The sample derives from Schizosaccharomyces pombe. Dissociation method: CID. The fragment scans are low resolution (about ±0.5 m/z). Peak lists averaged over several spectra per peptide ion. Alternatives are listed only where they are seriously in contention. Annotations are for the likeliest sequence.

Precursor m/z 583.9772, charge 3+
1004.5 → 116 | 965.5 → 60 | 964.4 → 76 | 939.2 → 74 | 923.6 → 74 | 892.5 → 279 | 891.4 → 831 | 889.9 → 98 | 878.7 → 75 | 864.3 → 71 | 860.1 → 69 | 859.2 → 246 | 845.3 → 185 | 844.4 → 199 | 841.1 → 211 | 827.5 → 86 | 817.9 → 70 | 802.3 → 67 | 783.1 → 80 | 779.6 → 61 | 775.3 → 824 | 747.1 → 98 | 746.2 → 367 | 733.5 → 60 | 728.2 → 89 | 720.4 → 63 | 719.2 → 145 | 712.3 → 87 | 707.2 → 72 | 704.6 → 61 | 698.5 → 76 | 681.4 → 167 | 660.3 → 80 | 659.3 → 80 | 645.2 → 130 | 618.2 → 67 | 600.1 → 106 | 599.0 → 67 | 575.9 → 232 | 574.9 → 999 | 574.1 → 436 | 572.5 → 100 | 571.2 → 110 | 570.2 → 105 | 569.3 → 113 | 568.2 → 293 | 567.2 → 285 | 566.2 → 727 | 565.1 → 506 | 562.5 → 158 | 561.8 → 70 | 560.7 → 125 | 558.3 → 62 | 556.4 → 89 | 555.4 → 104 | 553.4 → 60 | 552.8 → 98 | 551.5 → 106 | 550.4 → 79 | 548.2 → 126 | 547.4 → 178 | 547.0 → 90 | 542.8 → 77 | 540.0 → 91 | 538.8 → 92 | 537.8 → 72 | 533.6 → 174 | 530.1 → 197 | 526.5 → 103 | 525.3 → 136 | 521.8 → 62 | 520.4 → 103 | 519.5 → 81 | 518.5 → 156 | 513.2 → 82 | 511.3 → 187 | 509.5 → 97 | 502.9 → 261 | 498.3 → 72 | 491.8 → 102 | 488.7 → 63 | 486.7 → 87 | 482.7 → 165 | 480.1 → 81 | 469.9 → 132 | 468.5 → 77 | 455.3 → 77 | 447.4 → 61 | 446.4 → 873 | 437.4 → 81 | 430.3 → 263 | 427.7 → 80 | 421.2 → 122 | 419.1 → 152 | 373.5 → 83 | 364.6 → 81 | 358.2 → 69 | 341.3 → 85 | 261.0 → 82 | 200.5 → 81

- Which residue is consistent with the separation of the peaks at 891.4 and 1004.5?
  The interval measures 113.1 and matches leucine or isoleucine (L/I), residue mass 113.1.

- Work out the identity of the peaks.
  b8^2 373.5, b9^2 430.3, y7^2 446.4, y8^2 502.9, b7 618.2, y5 681.4, b8 746.2, b8 isotope 747.1, y14^2 775.3, b15^2 802.3, y7 891.4, y7 isotope 892.5, y8 1004.5

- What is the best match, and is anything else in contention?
  TVSGSSVQLPIYNWAK
Probability correct: 99%

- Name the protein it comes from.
  Mitochondrial oxaloacetate transport protein (oac1, Q9UTN1), residues 201 to 216.

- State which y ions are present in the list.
  y5, y7, y8 and y14.

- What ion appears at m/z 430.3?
  For m/z 430.3, the assignment is b9^2: the first 9 residues (TVSGSSVQL), charge 2+.

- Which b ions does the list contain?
  b7, b8, b9 and b15.